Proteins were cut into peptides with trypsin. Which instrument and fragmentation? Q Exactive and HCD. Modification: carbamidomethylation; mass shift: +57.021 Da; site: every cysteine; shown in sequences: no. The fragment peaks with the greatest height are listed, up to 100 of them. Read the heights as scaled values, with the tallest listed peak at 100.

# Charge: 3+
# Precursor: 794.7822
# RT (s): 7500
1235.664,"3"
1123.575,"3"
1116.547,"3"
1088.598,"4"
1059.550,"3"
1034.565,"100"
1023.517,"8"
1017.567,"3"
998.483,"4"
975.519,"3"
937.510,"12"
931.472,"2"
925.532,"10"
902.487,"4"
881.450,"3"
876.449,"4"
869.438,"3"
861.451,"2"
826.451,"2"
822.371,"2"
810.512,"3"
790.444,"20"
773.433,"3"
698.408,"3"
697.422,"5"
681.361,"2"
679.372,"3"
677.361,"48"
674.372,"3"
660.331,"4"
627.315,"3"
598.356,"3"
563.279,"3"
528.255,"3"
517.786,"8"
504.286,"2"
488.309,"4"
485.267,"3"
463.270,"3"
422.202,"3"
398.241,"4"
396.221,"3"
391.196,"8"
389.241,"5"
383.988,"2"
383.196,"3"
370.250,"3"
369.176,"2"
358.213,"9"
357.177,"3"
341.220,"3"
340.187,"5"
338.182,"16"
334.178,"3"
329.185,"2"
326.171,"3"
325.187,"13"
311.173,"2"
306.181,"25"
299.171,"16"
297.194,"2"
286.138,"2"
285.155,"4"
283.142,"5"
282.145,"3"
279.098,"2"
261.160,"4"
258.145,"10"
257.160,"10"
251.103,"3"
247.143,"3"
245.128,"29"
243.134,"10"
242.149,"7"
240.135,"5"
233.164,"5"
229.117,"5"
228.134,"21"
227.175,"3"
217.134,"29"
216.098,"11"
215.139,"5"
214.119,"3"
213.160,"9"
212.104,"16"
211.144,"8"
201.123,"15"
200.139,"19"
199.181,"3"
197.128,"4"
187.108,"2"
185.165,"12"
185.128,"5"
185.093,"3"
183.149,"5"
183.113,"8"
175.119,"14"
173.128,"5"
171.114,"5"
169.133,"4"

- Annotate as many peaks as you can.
  y(1) +R = 175.119; y(2) +Y = 338.182; y(5) +PLE = 677.361; y(6) +L = 790.444; y(7) +F = 937.510; y(8) +P = 1034.565; y(8) 2+ = 517.786; y(16) 3+ = 681.361; b(2) +LV = 213.160; b(6) = 697.422; b(7) +I = 810.512; b(8) +D = 925.532; b(8) 2+ = 463.270; b(9) +Y = 1088.598; b(10) +F = 1235.664; y(4)-NH3 = 563.279; y(4)-NH3 2+ = 282.145; y(5)-NH3 = 660.331; a(2) = 185.165; int. PLE = 340.187; int. NLI = 341.220; int. ENL = 357.177; int. FIP = 358.213

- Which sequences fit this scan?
  LVKENLIDYFIPFLPLEYR
Probability: 0.90